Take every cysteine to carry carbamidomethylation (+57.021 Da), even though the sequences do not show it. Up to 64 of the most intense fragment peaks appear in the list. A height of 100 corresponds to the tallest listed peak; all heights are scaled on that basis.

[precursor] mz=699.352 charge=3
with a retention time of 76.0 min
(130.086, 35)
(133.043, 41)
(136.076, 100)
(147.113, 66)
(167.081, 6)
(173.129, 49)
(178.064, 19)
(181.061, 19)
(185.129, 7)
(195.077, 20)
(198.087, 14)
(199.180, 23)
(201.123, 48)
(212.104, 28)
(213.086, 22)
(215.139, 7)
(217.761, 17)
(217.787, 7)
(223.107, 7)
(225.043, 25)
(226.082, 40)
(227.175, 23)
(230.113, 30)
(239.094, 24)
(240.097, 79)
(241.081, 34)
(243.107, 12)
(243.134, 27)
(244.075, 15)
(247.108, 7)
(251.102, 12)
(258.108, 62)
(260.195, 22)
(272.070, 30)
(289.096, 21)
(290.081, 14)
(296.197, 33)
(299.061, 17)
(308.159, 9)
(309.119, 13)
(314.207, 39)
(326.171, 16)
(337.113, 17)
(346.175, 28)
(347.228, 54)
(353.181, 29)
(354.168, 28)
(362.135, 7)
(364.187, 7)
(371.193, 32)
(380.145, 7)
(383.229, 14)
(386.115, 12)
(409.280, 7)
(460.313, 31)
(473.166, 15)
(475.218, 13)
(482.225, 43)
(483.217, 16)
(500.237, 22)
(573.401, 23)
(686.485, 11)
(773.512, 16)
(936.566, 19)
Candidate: QEIECQNQEYSLLLSIK as its M+1 isotope, 90%
Mods: only the fixed ones
Backbone bonds with an ion: 11 of 16
Protein match: Keratin, type I cytoskeletal 9 (KRT9, P35527)
Position in protein: 428-444
Annotated peaks:
(130.086, 35) = y1-NH3
(133.043, 41) = immonium C(cam)
(136.076, 100) = immonium Y
(147.113, 66) = y1
(167.081, 6) = ?
(173.129, 49) = internal SL-CO
(178.064, 19) = ?
(181.061, 19) = ?
(185.129, 7) = ?
(195.077, 20) = ?
(198.087, 14) = ?
(199.180, 23) = internal LL-CO
(201.123, 48) = internal SL
(212.104, 28) = ?
(213.086, 22) = ?
(215.139, 7) = internal EI-CO
(217.761, 17) = ?
(217.787, 7) = ?
(223.107, 7) = internal YS-CO
(225.043, 25) = ?
(226.082, 40) = ?
(227.175, 23) = internal LL
(230.113, 30) = a2
(239.094, 24) = ?
(240.097, 79) = b2-H2O
(241.081, 34) = b2-NH3
(243.107, 12) = internal QN
(243.134, 27) = internal EI
(244.075, 15) = ?
(247.108, 7) = ?
(251.102, 12) = internal YS
(258.108, 62) = b2
(260.195, 22) = y2
(272.070, 30) = internal EC-H2O
(289.096, 21) = internal CQ
(290.081, 14) = internal EC
(296.197, 33) = internal SLL-H2O
(299.061, 17) = ?
(308.159, 9) = ?
(309.119, 13) = ?
(314.207, 39) = internal SLL
(326.171, 16) = ?
(337.113, 17) = ?
(346.175, 28) = internal YSL-H2O
(347.228, 54) = y3
(353.181, 29) = b3-H2O
(354.168, 28) = b3-NH3
(362.135, 7) = internal EYS-H2O
(364.187, 7) = internal YSL
(371.193, 32) = b3
(380.145, 7) = internal EYS
(383.229, 14) = ?
(386.115, 12) = ?
(409.280, 7) = ?
(460.313, 31) = y4
(473.166, 15) = ?
(475.218, 13) = ?
(482.225, 43) = b4-H2O
(483.217, 16) = b4-NH3
(500.237, 22) = b4
(573.401, 23) = y5
(686.485, 11) = y6
(773.512, 16) = y7
(936.566, 19) = y8

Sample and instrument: The sample was prepared from Homo sapiens. Recorded for this sample: material: aqueous humor; method: label-free shotgun LC-MS/MS, Q Exactive. The proteins underwent trypsin digestion. Fragmentation was done with HCD.